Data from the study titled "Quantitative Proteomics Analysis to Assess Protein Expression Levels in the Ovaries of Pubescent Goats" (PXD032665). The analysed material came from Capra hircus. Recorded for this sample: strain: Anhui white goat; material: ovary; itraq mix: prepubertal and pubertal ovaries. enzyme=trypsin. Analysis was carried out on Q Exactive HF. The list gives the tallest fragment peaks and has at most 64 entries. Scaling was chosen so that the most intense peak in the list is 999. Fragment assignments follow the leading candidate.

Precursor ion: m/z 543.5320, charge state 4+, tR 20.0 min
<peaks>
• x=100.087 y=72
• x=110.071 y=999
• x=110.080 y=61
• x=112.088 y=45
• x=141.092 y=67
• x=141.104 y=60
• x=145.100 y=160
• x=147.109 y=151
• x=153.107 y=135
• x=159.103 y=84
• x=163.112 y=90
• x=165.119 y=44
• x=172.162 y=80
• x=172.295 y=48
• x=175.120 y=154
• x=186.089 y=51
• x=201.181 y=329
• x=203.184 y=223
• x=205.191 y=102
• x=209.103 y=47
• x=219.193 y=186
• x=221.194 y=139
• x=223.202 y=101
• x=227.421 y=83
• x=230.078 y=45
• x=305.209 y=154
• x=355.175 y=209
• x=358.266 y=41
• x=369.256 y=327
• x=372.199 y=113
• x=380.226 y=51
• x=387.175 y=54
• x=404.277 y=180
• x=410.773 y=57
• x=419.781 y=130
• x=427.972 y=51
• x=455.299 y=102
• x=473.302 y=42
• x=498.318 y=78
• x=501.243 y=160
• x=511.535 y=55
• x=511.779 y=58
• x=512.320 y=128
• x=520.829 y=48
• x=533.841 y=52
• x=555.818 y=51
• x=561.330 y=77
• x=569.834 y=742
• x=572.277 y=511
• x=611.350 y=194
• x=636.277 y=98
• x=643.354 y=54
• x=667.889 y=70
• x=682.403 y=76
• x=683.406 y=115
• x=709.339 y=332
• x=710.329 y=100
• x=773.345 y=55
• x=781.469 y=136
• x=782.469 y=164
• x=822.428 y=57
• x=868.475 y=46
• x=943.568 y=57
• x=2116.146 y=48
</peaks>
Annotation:
* 110.071 = Imm-H
* 112.088 = Imm-R-NH3
* 175.120 = y1
* 355.175 = y6-CH4SO++
* 369.256 = b1++
* 372.199 = y3-CH4SO
* 387.175 = y6++
* 410.773 = b2-H2O++
* 419.781 = b2++
* 455.299 = b3++
* 501.243 = y4-CH4SO
* 512.320 = b4++
* 561.330 = b5-NH3++
* 569.834 = b5++
* 572.277 = y5-CH4SO
* 636.277 = y5
* 643.354 = b6++
* 709.339 = y6-CH4SO
* 773.345 = y6
* 868.475 = b10++
Peptide call: [+304.2054]-K[+304.2054]TANDM[+15.9949]IHAENM[+15.9949]R
Confidence: 99%
Other possibilities: none in contention
Modified residues: an iTRAQ 8-plex tag on the N-terminus, an iTRAQ 8-plex tag on K1, oxidation on M6 and oxidation on M12 | Molecular formula: C75[13C]14H151N27[15N]2O29S2 | Calculated mass: 2170.1084 Da | Bonds covered: 10 of 12 | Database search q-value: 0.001 | Source protein: Moesin (MSN, A0A452EEE2) | Residues: 627-639